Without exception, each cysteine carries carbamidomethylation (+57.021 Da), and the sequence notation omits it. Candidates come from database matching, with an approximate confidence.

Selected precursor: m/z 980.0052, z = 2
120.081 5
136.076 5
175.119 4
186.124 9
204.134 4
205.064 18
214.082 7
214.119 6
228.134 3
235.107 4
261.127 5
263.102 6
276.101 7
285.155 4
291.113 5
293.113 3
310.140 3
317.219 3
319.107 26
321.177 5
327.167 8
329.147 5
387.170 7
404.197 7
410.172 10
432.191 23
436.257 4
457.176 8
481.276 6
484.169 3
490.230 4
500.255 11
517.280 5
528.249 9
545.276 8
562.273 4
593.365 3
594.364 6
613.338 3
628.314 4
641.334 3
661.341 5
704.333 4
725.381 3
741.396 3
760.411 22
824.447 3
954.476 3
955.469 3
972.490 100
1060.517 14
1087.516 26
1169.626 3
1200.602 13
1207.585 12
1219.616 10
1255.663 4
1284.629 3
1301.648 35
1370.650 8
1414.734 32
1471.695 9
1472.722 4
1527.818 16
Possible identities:
  M(ox)GNLLLTIDPDVVNWSR 0.99
Molecular formula: C86H139N23O27S
Precursor error: +1.4 ppm
Explained intensity: 65%
Cleavages seen: 12 of 16
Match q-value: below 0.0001
Order taken from the database: M1-G2, P10-D11, N14-S16
Marked peaks:
175.119  y1
562.273  y4
661.341  y5
760.411  y6
972.490  y8
1087.516  y9
1200.602  y10
1301.648  y11
1414.734  y12
1527.818  y13
205.064  b2
319.107  b3
432.191  b4
545.276  b5
954.476  y8-H2O
955.469  y8-NH3
1284.629  y11-NH3
481.276  b5-CH4SO
528.249  b5-NH3
594.364  b6-CH4SO
641.334  b6-NH3
741.396  b7-H2O
291.113  a3
404.197  a4
517.280  a5
228.134  int(NL)
285.155  int(GNL)
Further peaks fit a co-eluting peptide: NVDFQVSEGEFIYIIGK (2+), giving y2 204.134, b2 214.119, y3 317.219, b3 329.147, y5 593.365, y11 1255.663

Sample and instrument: Sample species: Prevotella intermedia ATCC 25611 = DSM 20706. Conditions of this sample: strain: ATCC 25611. Enzyme used for proteolysis: trypsin. Source instrument: Orbitrap Fusion Lumos.